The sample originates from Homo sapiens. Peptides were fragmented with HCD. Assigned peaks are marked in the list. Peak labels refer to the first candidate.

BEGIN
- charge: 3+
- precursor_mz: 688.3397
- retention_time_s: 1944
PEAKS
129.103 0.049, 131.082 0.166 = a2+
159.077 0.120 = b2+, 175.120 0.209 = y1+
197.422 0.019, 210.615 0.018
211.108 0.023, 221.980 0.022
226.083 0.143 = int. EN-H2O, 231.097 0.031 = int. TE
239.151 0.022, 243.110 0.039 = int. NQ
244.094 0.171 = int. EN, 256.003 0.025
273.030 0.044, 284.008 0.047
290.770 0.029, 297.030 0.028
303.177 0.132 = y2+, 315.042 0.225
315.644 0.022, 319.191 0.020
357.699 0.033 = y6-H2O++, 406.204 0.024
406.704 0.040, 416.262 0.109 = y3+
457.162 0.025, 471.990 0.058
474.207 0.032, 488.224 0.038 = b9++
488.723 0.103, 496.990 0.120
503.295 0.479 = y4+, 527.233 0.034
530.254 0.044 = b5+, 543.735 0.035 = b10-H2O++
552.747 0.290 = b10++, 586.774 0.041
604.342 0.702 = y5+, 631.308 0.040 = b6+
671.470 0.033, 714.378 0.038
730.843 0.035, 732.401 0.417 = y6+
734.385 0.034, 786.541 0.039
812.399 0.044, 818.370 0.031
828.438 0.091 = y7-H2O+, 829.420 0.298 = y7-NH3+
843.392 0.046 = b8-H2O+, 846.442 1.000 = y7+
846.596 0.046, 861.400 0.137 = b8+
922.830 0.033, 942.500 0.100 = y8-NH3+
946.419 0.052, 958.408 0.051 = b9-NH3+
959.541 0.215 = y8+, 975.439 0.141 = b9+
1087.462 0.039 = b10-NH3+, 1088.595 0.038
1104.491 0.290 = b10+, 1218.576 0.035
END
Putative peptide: SAQKDTTENELNQTSLQR
Reliability: high, 99%
Modifications: none
Molecular formula: C82H139N27O35
Calculated mass: 2061.9927 Da
Precursor error: +2.2 ppm
Explained intensity: 79%
Protein's organism: Homo sapiens
Precursor neutral mass: 2061.997 Da